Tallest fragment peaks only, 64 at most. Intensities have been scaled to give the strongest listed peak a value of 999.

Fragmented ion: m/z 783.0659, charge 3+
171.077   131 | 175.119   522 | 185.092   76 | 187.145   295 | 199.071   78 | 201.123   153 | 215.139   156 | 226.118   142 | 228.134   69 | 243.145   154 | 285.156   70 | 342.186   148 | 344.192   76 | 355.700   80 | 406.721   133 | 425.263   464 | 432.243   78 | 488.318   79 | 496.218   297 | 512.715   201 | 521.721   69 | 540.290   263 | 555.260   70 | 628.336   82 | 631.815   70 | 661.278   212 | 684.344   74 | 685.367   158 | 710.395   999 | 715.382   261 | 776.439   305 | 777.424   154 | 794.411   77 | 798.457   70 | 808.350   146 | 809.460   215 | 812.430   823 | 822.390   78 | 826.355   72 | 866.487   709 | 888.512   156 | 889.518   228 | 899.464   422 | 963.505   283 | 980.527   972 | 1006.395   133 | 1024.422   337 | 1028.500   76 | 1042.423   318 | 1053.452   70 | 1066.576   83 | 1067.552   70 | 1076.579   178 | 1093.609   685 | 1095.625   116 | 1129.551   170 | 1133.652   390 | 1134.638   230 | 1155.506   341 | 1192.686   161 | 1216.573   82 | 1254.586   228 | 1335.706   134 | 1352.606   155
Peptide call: EGFKGC(cam)FESLVINGVGIDLHR (confidence 99%)
Theoretical neutral mass: 2346.1791 Da; Error: -1.4 ppm; Bonds covered: 11 of 20; Organism: Dreissena polymorpha; Order taken from the database: E1-F7, E8-S9, G16-I17, L19-H20
Assignments: 175.119 [y1], 201.123 [int(SL)], 228.134 [int(IN)], 285.156 [int(ING)], 355.700 [y6++], 425.263 [y3], 512.715 [b9-H2O++], 521.721 [b9++], 540.290 [y4], 661.278 [b6-H2O], 684.344 [b12++], 710.395 [y6], 808.350 [b7-H2O], 809.460 [y7], 826.355 [b7], 866.487 [y8], 963.505 [y9-NH3], 980.527 [y9], 1024.422 [b9-H2O], 1042.423 [b9], 1076.579 [y10-NH3], 1093.609 [y10], 1155.506 [b10], 1192.686 [y11], 1254.586 [b11]

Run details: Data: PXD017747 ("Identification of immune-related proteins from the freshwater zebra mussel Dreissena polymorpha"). This sample is of Dreissena polymorpha origin. Digestion protease: trypsin. Which instrument? Q Exactive HF.